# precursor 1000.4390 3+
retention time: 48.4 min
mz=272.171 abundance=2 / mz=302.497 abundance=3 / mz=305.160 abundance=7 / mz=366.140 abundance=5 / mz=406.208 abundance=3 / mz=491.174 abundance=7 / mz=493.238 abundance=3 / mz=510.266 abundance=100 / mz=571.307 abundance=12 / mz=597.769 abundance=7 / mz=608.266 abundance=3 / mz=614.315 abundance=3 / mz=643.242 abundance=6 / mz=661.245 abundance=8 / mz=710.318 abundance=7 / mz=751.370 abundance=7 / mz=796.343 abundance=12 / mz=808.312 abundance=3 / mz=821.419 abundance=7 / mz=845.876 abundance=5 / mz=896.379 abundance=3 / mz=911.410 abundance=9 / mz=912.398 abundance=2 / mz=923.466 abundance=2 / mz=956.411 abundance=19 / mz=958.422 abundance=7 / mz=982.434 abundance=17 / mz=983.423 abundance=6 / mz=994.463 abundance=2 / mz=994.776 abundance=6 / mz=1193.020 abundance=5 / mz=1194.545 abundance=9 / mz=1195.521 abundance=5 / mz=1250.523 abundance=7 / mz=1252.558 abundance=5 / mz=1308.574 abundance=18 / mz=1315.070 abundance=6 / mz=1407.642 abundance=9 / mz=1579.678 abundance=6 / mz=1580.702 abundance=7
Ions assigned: 272.171 (y2+), 597.769 (y9++), 614.315 (b6+), 710.318 (b12++), 751.370 (y6+), 796.343 (b14++), 845.876 (b15++), 896.379 (y16++), 911.410 (y7+), 1193.020 (y20++), 1194.545 (y9+), 1250.523 (y21++), 1308.574 (y11+), 1407.642 (y12+), 1579.678 (y14+)
Rank 1: AGLEKN(+0.98)YC(+57.02)RNPDGDVGGPWC(+57.02)YTTNPR via the M+1 peak, 0.90
Modified residues: deamidation on N6, carbamidomethylation on C8 and carbamidomethylation on C20
Monoisotopic mass: 2997.3134 Da
Cleavages seen: 10 of 25
Species: Homo sapiens
Residues whose order the peaks leave open: A1-K5, Y7-N10, P11-D12, G13-D14, P18-W19, Y21-N24, P25-R26

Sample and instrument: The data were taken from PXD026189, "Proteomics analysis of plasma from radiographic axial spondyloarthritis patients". Species of origin: Homo sapiens. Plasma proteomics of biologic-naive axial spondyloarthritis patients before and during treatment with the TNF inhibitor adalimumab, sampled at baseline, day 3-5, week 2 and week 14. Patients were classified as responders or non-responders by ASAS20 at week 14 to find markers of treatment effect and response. Sample conditions: material: depleted plasma; time: baseline; treatment: none (pre-treatment); clinical group: axial spondyloarthritis, responder. Protease: trypsin. Data acquired on Q Exactive HF.